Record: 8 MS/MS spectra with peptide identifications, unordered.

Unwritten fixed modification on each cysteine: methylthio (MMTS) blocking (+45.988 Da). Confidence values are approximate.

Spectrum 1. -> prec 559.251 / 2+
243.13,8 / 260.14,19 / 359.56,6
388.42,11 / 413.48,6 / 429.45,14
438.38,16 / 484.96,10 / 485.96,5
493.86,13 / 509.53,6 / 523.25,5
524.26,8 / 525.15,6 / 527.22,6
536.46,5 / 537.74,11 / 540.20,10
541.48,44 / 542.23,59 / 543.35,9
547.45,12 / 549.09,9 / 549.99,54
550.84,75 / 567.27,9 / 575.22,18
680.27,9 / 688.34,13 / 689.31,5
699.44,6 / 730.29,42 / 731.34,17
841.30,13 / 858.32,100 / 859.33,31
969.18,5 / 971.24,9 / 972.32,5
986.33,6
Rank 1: MQQYEYQK - 0.99
Elemental formula: C49H72N12O16S
Share of listed intensity explained: 51%
Bonds covered: 6 of 7
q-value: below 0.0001
Explained peaks: 438.38: y3 +YQK; 567.27: y4 +E; 730.29: y5 +Y; 858.32: y6 +Q; 986.33: y7 +Q; 493.86: y7++; 260.14: b2 +MQ; 680.27: b5 +QYE; 971.24: b7 +YQ; 841.30: y6-NH3; 484.96: y7-H2O++; 243.13: b2-NH3; 523.25: a4; 549.99: parent-H2O++; 731.34: y5 13C; 859.33: y6 13C; 972.32: b7 13C

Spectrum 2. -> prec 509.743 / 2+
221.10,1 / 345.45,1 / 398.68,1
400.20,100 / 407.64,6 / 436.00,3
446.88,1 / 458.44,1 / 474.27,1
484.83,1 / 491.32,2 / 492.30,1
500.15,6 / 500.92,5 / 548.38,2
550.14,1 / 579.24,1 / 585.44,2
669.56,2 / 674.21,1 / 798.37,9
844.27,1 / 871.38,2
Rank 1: ACPNELAVR - 0.99
Elemental formula: C41H71N13O13S2
Share of listed intensity explained: 71%
Bonds covered: 1 of 8
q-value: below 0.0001
Explained peaks: 798.37: y7; 400.20: y7++

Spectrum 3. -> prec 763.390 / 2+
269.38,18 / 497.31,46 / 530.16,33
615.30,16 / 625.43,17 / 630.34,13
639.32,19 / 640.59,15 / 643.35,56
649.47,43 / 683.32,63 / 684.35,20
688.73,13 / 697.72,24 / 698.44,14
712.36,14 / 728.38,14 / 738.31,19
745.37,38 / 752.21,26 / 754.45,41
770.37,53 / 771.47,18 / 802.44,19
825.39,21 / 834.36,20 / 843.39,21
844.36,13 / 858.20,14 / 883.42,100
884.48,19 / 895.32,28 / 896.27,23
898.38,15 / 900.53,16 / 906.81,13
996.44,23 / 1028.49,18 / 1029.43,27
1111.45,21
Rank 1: IDWDLLSWEVHL - 0.99
Elemental formula: C73H104N16O20
Share of listed intensity explained: 64%
Bonds covered: 7 of 11
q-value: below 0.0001
Explained peaks: 497.31: y4; 683.32: y5 +W; 770.37: y6 +S; 883.42: y7 +L; 996.44: y8 +L; 1111.45: y9 +D; 649.47: y10++ +W; 530.16: b4; 643.35: b5 +L; 843.39: b7 +LS; 1029.43: b8 +W; 738.31: b6-H2O; 825.39: b7-H2O; 615.30: a5; 728.38: a6; 754.45: parent-H2O++; 684.35: y5 13C; 771.47: y6 13C; 844.36: b7 13C; 884.48: y7 13C

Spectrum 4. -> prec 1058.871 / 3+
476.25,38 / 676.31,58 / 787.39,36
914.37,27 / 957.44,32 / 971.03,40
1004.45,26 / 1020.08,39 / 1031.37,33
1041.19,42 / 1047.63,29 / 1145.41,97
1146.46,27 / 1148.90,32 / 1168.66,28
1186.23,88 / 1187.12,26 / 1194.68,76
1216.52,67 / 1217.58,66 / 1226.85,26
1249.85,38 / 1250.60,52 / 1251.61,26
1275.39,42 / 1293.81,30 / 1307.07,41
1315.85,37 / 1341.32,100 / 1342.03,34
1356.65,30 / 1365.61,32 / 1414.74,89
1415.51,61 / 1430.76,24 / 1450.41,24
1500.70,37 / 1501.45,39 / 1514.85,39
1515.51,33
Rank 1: SLNMVELGLDEAEVLMTLANNLQSIEAEK - 0.90
Elemental formula: C135H228N34O49S2
Share of listed intensity explained: 64%
Bonds covered: 16 of 28
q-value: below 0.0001
Explained peaks: 476.25: y4; 676.31: y6 +SI; 1031.37: y9 +NLQ; 1145.41: y10 +N; 1216.52: y11 +A; 1430.76: y13 +TL; 1194.68: y22++; 1315.85: y24++ +EL; 1365.61: y25++ +V; 787.39: b7; 957.44: b9 +GL; 1500.70: b14; 1186.23: b22++; 1250.60: b23++ +Q; 1293.81: b24++ +S; 1414.74: b26++ +IE; 1450.41: b27++ +A; 1514.85: b28++ +E; 914.37: b17-H2O++; 971.03: b18-H2O++; 1341.32: b25-H2O++; 1356.65: y25-NH3++ or y25-H2O++; 1146.46: y10 13C

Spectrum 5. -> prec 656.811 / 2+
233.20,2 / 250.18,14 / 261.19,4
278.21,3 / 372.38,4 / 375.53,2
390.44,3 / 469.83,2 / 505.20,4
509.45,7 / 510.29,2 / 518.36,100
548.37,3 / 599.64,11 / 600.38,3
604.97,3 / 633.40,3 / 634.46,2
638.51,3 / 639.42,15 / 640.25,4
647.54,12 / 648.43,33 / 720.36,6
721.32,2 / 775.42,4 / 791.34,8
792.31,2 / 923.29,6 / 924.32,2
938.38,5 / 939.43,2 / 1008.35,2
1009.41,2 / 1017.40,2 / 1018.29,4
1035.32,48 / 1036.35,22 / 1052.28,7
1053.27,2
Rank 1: NYPFASKDENK - 0.99
Elemental formula: C58H85N15O20
Share of listed intensity explained: 71%
Bonds covered: 8 of 10
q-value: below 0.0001
Explained peaks: 633.40: y5; 720.36: y6 +S; 791.34: y7 +A; 938.38: y8 +F; 1035.32: y9 +P; 518.36: y9++; 599.64: y10++ +Y; 278.21: b2 +NY; 923.29: b8; 1052.28: b9 +E; 1017.40: y9-H2O; 250.18: a2; 647.54: parent-H2O++; 721.32: y6 13C; 792.31: y7 13C; 924.32: b8 13C; 939.43: y8 13C; 1036.35: y9 13C; 1053.27: b9 13C

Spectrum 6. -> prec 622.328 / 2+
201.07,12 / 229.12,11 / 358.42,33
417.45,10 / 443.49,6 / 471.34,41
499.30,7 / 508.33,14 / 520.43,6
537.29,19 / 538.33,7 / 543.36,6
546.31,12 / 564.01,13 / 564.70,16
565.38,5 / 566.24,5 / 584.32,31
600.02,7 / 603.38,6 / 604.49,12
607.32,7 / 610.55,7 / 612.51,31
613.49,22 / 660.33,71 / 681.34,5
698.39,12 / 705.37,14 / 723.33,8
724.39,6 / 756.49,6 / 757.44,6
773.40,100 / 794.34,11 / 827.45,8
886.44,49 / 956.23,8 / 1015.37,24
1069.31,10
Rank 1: DLEIINEELR - 0.99
Elemental formula: C53H90N14O20
Share of listed intensity explained: 58%
Bonds covered: 7 of 9
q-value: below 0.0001
Explained peaks: 546.31: y4; 660.33: y5 +N; 773.40: y6 +I; 886.44: y7 +I; 508.33: y8++ +E; 564.70: y9++ +L; 229.12: b2 +DL; 471.34: b4 +EI; 584.32: b5 +I; 698.39: b6 +N; 827.45: b7 +E; 756.49: y6-NH3; 499.30: y8-H2O++; 681.34: b6-NH3; 201.07: a2

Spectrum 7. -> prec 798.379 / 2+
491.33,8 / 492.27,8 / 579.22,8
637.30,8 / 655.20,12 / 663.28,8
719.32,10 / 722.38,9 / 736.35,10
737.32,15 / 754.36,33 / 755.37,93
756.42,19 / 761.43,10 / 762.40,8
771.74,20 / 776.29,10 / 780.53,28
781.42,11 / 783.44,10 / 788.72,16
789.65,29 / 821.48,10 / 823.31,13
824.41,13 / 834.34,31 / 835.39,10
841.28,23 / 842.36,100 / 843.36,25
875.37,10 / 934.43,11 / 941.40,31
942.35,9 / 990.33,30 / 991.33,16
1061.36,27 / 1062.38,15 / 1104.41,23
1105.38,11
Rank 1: TNFEYVSPPADVEK - 0.90
Elemental formula: C72H106N16O25
Share of listed intensity explained: 54%
Bonds covered: 4 of 13
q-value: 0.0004
Explained peaks: 755.37: y7; 842.36: y8 +S; 941.40: y9 +V; 1104.41: y10 +Y; 492.27: b4; 655.20: b5 +Y; 754.36: b6 +V; 841.28: b7 +S; 736.35: b6-H2O; 823.31: b7-H2O; 737.32: b6-NH3 or y7-H2O; 756.42: y7 13C; 843.36: y8 13C; 942.35: y9 13C; 1105.38: y10 13C

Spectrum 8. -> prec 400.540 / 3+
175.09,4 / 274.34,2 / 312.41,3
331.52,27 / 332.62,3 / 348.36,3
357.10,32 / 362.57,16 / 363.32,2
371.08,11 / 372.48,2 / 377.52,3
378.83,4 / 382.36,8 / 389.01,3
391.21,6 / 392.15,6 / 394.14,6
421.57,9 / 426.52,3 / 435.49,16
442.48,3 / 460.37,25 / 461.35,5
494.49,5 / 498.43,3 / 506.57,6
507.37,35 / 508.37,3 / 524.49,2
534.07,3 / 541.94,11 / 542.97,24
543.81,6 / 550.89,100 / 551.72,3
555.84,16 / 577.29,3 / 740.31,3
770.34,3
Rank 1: VSKDFYEGVR - 0.99
Elemental formula: C54H82N14O17
Share of listed intensity explained: 51%
Bonds covered: 7 of 9
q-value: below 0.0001
Explained peaks: 175.09: y1 +R; 460.37: y4 +EGV; 770.34: y6 +FY; 507.37: y8++ +KD; 550.89: y9++ +S; 577.29: b5; 740.31: b6 +Y; 371.08: b6++; 435.49: b7++ +E; 541.94: y9-H2O++; 461.35: y4 13C

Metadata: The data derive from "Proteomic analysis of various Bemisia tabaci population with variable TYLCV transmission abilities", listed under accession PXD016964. Taxon: Bemisia tabaci. Recorded for this sample: material: whole adult insects; medium: cotton seedlings. The digest was prepared with trypsin. Instrument = LTQ Orbitrap Velos. The fragment scans are low resolution (about ±0.5 m/z).